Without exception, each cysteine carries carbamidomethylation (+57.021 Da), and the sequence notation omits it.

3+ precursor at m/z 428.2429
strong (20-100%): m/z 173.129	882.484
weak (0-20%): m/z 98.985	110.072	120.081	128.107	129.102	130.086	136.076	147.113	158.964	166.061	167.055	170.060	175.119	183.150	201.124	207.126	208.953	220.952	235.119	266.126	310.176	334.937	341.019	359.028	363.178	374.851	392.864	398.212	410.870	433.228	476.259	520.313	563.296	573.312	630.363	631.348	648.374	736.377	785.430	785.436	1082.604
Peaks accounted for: {"a2": 173.13, "y7": 882.48, "y4": 520.31, "PH internal": 235.12, "y6": 785.43, "b2": 201.12, "Y immonium": 136.08, "y1-18": 129.10, "y2": 310.18, "PHQ internal": 363.18, "y5-17": 631.35, "y1": 147.11, "y1-17": 130.09, "y5": 648.37, "PHQPI internal": 573.31, "H immonium": 110.07, "HQ internal": 266.13, "PH-28 internal": 207.13, "y9": 1082.60, "PHQPIY internal": 736.38, "y7-17^2": 433.23, "LPHQ internal": 476.26}
Proposed peptide: SLSLPHQPIYK [almost certain]
PTMs: none; Mass error: -1.0 ppm; Taxon: Verticillium dahliae; Measured neutral mass: 1281.707 Da; Residues the ladder does not order: S1-L2, S3-L4, P8-I9

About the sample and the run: The sample analysed here came from Verticillium dahliae JR2. Recorded for this sample: strain: JR2; material: mycelium; medium: simulated xylem medium; time: 2 days; extract: GFP pull-down eluate. Digestion was done with trypsin. These spectra were measured on Q Exactive HF. Charge deconvolution was applied to those fragments whose charge was readable.